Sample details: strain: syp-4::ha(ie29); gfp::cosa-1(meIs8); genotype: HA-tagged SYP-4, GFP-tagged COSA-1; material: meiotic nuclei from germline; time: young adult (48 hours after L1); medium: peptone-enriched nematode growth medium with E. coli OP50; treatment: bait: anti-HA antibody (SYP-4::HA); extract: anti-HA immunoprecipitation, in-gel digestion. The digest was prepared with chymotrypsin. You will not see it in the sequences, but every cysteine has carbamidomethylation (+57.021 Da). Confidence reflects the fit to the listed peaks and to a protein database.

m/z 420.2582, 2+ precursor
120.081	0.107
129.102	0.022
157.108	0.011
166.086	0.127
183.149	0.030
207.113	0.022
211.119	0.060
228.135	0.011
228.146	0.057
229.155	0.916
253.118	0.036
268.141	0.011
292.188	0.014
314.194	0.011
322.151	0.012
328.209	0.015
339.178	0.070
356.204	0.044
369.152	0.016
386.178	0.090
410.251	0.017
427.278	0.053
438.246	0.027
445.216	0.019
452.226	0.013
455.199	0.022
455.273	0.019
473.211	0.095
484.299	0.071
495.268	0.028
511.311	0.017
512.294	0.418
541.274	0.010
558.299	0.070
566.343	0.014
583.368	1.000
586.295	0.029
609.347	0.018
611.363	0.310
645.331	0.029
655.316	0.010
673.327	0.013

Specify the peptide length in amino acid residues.
Residues: 8.

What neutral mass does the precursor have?
It is 838.502 Da, since (m/z − 1.00728) × 2 gives that value.

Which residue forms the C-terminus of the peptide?
Leucine or isoleucine, written L/I.

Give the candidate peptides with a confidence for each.
ARQVGVPL (98%)

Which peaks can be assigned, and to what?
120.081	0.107 [?]
129.102	0.022 [?]
157.108	0.011 [?]
166.086	0.127 [?]
183.149	0.030 [?]
207.113	0.022 [?]
211.119	0.060 [b2-NH3]
228.135	0.011 [int. QV]
228.146	0.057 [b2]
229.155	0.916 [y2]
253.118	0.036 [?]
268.141	0.011 [?]
292.188	0.014 [?]
314.194	0.011 [?]
322.151	0.012 [?]
328.209	0.015 [a3]
339.178	0.070 [b3-NH3]
356.204	0.044 [b3]
369.152	0.016 [?]
386.178	0.090 [?]
410.251	0.017 [?]
427.278	0.053 [a4]
438.246	0.027 [b4-NH3]
445.216	0.019 [?]
452.226	0.013 [?]
455.199	0.022 [?]
455.273	0.019 [b4]
473.211	0.095 [?]
484.299	0.071 [a5]
495.268	0.028 [b5-NH3]
511.311	0.017 [?]
512.294	0.418 [b5]
541.274	0.010 [?]
558.299	0.070 [?]
566.343	0.014 [?]
583.368	1.000 [a6]
586.295	0.029 [?]
609.347	0.018 [?]
611.363	0.310 [b6]
645.331	0.029 [?]
655.316	0.010 [?]
673.327	0.013 [?]

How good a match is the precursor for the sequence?
By calculation the m/z is 420.2585, which means an error of -0.8 ppm.

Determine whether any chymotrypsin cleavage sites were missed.
There are none.

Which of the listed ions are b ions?
b2, b3, b4, b5 and b6.

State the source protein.
Elongation factor Tu, mitochondrial (tufm-1, G5ECM6), residues 161 to 168; the same sequence is also encoded elsewhere (other genes: 1).